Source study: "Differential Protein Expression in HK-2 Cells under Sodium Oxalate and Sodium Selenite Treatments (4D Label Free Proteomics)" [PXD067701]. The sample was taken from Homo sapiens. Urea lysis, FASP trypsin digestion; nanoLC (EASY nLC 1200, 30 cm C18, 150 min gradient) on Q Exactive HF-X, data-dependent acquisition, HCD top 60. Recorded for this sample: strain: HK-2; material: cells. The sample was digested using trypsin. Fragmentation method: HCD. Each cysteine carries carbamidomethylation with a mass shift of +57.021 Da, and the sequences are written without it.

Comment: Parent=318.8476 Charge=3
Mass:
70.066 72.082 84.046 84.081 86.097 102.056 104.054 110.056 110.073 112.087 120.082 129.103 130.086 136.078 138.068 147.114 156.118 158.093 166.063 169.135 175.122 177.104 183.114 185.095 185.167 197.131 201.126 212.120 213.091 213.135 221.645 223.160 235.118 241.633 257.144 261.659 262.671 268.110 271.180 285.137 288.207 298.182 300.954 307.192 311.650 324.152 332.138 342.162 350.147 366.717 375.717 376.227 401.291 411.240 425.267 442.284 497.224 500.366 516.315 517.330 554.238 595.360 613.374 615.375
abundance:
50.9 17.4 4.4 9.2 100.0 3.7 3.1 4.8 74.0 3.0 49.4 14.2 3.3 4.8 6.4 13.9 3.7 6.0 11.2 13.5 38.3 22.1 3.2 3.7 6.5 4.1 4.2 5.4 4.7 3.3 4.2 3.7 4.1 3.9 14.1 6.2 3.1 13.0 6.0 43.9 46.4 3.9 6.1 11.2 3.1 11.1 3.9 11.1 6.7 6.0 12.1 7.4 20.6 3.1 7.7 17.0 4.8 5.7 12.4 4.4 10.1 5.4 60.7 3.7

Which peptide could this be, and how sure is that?
GFHPDLLR (prob. 0.99)

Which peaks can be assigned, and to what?
L/I immonium: 86.097
H immonium: 110.073
y5+: 613.374
P immonium: 70.066
F immonium: 120.082
y2+: 288.207
int(FH): 285.137
y1+: 175.122
a2+: 177.104
y3+: 401.291
int(FH-CO): 257.144
y4+: 516.315
y6++: 375.717
y5++: 307.192
b3+: 342.162
b3-H2O+: 324.152
b5+: 554.238
int(HPD): 350.147
y2-NH3+: 271.180
y6-H2O++: 366.717
y1-NH3+: 158.093
y5-H2O+: 595.360
int(FHPD): 497.224
int(PD): 213.091
y5-H2O++: 298.182
int(PD-CO): 185.095
R-NH3 immonium: 112.087

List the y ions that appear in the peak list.
y1, y2, y3, y4, y5 and y6.

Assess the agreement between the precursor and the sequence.
The calculated m/z comes out at 318.8434, for an error of +13.2 ppm.

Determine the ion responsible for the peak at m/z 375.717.
Ion y6++ is the peak at m/z 375.717: the last 6 residues (HPDLLR), charge 2+.

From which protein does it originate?
Krueppel-like factor 16 (KLF16, Q9BXK1), residues 211 to 218.